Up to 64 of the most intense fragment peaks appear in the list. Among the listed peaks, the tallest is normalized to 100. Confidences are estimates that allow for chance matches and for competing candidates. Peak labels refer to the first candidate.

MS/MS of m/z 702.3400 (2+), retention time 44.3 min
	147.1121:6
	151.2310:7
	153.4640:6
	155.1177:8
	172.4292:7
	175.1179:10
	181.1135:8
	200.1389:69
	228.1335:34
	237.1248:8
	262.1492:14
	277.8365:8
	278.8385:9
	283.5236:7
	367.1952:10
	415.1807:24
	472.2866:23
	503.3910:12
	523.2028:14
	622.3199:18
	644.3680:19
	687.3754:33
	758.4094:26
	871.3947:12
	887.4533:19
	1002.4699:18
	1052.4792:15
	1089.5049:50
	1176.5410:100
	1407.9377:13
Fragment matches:
m/z 175.1179: y1 +R
m/z 262.1492: y2 +S
m/z 472.2866: y4 +PI
m/z 687.3754: y6 +TN
m/z 758.4094: y7 +A
m/z 887.4533: y8 +E
m/z 1002.4699: y9 +D
m/z 1089.5049: y10 +S
m/z 1176.5410: y11 +S
m/z 228.1335: b2 +NL
m/z 200.1389: a2
First choice: NLSSDEATNPISR
Estimated confidence: firm, 99%
Calculated monoisotopic mass: 1402.6688 Da
Precursor mass error: -2.4 ppm
Bond coverage: 9 of 12
Source protein: FMR1-interacting protein NUFIP2 (NUFIP2, Q7Z417)
Taxon: Homo sapiens
Measured neutral mass: 1402.665 Da

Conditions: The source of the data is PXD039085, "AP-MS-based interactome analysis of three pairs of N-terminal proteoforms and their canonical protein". In terms of species, the sample is from Homo sapiens. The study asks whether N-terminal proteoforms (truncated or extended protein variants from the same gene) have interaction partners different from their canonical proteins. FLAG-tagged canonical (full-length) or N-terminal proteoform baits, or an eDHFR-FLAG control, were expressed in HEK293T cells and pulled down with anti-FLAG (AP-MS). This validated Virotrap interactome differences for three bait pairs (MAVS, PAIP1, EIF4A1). The sample: strain: HEK293T; material: cells (anti-FLAG pull-down from lysate); treatment: bait PAIP1-FLAG canonical (full-length). Digestion protease: trypsin. The spectra come from Q Exactive HF, and fragmentation was by HCD.